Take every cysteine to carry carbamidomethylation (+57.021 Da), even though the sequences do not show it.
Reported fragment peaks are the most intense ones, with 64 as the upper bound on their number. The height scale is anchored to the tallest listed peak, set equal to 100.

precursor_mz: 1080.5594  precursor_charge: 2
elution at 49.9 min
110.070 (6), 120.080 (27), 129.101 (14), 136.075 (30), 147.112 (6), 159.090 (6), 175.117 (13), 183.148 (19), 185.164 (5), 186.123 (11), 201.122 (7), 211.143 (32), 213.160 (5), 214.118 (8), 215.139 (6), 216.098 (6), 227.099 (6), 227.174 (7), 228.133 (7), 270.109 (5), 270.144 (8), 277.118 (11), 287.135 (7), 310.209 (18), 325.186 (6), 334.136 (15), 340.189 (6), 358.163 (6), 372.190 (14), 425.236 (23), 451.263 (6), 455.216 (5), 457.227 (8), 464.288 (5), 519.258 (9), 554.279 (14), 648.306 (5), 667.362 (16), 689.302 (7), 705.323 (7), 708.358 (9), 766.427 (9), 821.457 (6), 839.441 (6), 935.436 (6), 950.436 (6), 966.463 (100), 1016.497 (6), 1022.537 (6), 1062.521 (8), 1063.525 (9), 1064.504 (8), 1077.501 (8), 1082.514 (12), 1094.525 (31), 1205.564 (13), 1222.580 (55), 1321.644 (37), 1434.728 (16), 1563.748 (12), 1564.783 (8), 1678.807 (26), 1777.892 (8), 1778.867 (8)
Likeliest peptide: unidentified

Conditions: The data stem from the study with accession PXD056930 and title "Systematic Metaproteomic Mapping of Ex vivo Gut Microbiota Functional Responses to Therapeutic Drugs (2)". The sample: organism: human gut metagenome; material: feces (ex vivo cultured gut microbiota). Proteolysis: trypsin. The instrument in this experiment was Orbitrap Exploris 480; ions were fragmented by HCD.